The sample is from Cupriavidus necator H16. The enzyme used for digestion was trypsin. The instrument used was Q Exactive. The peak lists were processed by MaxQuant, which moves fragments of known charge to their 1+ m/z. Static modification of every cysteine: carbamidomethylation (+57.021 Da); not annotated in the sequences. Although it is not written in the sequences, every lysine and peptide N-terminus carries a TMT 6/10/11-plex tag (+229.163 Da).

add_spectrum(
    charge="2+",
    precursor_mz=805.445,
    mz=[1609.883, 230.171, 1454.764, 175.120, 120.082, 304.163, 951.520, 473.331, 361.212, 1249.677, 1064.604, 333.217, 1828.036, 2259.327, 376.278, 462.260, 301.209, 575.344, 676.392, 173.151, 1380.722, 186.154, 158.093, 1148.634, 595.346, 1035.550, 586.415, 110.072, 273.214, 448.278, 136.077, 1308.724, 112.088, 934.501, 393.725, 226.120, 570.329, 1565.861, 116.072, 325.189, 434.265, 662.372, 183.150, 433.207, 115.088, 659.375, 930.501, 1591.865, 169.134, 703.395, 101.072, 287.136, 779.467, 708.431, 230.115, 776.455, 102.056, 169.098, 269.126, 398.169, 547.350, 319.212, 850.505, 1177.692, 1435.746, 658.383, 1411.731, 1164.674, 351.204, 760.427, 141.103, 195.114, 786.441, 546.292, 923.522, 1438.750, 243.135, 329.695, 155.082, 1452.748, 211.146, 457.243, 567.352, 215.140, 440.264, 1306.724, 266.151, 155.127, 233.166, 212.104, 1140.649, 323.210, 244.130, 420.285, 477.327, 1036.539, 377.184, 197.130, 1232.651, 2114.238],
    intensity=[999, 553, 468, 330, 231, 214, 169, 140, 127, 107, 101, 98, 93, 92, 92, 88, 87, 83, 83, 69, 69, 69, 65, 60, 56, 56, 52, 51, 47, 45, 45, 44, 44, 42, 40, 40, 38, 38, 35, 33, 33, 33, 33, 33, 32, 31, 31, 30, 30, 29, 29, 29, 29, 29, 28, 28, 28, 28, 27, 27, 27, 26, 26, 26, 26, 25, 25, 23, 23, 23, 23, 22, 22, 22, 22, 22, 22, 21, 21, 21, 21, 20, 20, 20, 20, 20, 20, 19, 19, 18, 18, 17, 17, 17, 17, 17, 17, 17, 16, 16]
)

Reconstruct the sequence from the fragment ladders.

The neutral mass is 1608.875 Da for the 2+ precursor at m/z 805.445.

y ladder (C-terminus first), start = water + proton (19.018):
y1 175.120: +156.102 = R
y2 304.163: +129.043 = E
y3 433.207: +129.044 = E
y4 546.292: +113.085 = L/I
y5 659.375: +113.083 = L/I
y7 934.501: +275.126 = tentatively F + Q, order unknown
y8 1035.550: +101.049 = T
y9 1148.634: +113.084 = L/I
y10 1249.677: +101.043 = T
Gap between the last y ion and the whole peptide (MH+): 360.21 = M with the terminal +229.16

The b series goes from the N-terminus, and its starting value is a proton (1.007):
b1 361.212: +360.205 = M with the terminal +229.16
b2 462.260: +101.048 = T
b3 575.344: +113.084 = L/I
b4 676.392: +101.048 = T
b6 951.520: +275.128 = tentatively F + Q, order unknown
b7 1064.604: +113.084 = L/I
b8 1177.692: +113.088 = L/I
b9 1306.724: +129.032 = E
Remaining mass between the last b ion and MH+ - H2O: 285.15 = tentatively E + R, or V + W, order unknown

What the steps support is MTLT[275.128]LLEER; they leave the rest open. L = Leu or Ile.

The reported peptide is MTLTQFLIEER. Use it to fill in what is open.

QF accounts for the 275.128 gap (calc. 275.127).
Calculated mass 1608.875 Da; observed 1608.875 Da.

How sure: almost certain
Identified fragments:
175.120 y1
304.163 y2
433.207 y3
546.292 y4
659.375 y5
934.501 y7
1035.550 y8
1148.634 y9
1249.677 y10
361.212 b1
462.260 b2
575.344 b3
676.392 b4
951.520 b6
1064.604 b7
1177.692 b8
1306.724 b9
158.093 y1-17
287.136 y2-17
1232.651 y10-17
658.383 b4-18
786.441 b5-18
333.217 a1
434.265 a2
547.350 a3
923.522 a6
1609.883 parent
377.184 internal TQF
101.072 imm Q
102.056 imm E
112.088 imm R-17
120.082 imm F
230.171 cleaved tag